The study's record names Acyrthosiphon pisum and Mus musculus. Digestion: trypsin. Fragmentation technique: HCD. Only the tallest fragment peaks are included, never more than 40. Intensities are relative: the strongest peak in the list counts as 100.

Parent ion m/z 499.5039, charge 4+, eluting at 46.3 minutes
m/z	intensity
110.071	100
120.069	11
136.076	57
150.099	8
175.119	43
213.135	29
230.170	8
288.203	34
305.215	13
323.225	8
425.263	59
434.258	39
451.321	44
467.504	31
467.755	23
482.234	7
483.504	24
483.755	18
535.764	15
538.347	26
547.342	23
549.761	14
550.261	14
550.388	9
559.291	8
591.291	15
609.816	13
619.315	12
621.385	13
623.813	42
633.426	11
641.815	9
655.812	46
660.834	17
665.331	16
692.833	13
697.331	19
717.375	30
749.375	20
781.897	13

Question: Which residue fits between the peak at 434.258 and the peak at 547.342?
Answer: A difference of 113.084 is observed; it matches leucine or isoleucine (L/I), residue mass 113.084.

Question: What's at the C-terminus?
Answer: R = arginine.

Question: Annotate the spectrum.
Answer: 175.12 is y1 +R, 288.20 is y2 +I, 425.26 is y3 +H, 213.14 is y3^2+, 538.35 is y4 +L, 434.26 is b1 +(tmtpro)-E, 547.34 is b2 +L, 591.29 is b7^2+, 655.81 is b8^2+ +E, 621.39 is y5-CH4SO, 483.50 is parent-CH4SO^4+, 110.07 is immonium H, 305.22 is tag ion, 483.76 is parent-CH4SO^4+ M+1

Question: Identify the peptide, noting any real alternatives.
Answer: (tmtpro)-ELM(ox)NRC(cam)GEM(ox)LHIR
Est. probability: 0.99